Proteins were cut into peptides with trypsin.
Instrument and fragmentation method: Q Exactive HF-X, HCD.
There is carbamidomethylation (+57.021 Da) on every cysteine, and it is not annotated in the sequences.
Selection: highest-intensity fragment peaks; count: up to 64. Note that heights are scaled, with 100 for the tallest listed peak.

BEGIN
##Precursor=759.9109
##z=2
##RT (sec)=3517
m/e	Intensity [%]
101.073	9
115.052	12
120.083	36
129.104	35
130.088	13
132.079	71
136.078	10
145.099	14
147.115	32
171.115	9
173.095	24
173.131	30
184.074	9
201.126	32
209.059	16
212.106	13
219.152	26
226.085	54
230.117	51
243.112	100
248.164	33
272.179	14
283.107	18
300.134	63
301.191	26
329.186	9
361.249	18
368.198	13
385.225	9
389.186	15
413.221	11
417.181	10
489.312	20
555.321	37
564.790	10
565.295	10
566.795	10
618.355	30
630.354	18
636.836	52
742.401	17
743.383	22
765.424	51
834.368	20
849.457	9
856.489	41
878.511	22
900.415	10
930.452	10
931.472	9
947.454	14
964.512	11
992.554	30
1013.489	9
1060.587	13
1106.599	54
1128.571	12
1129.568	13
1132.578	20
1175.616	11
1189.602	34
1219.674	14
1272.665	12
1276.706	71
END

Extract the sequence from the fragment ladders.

The precursor sits at m/z 759.9109 with charge 2+, so the neutral mass is 1517.807 Da.

y ladder as read from the C-terminus, with water plus a proton (19.018) as the base:
y1 147.115: +128.097 = K
y2 248.164: +101.049 = T
y3 361.249: +113.085 = L/I
y4 489.312: +128.063 = Q
y5 618.355: +129.043 = E
y6 765.424: +147.069 = F
y7 878.511: +113.087 = L/I
y8 992.554: +114.043 = N
y9 1106.599: +114.045 = N
y10 1219.674: +113.075 = L/I
y11 1276.706: +57.032 = G
Interval from the last y ion to the full peptide (MH+): 242.11 = a gap consistent with E + L/I, or N + Q

b ions in order from the N-terminus, measured from a proton (1.007):
b2 243.112: +242.105 = a gap consistent with N + Q
b3 300.134: +57.022 = G
b4 413.221: +113.087 = L/I

Combined: [242.105]GLNNLFEQLTK. These steps give only the mass of each gap. Read L as L or I.

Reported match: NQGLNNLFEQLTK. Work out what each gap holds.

The gap of 242.105 is NQ, calculated 242.102.
Total: 1517.784 Da calculated, 1517.807 Da from the precursor.

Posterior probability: 99%
Matched peaks: 101.073 is imm(Q), 120.083 is imm(F), 129.104 is y(1)-H2O, 130.088 is y(1)-NH3, 147.115 is y(1), 171.115 is int. GL, 226.085 is b(2)-NH3, 243.112 is b(2), 248.164 is y(2), 283.107 is b(3)-NH3, 300.134 is b(3), 361.249 is y(3), 385.225 is a(4), 413.221 is b(4), 489.312 is y(4), 618.355 is y(5), 765.424 is y(6), 878.511 is y(7), 992.554 is y(8), 1013.489 is b(9)-NH3, 1106.599 is y(9), 1219.674 is y(10), 1276.706 is y(11)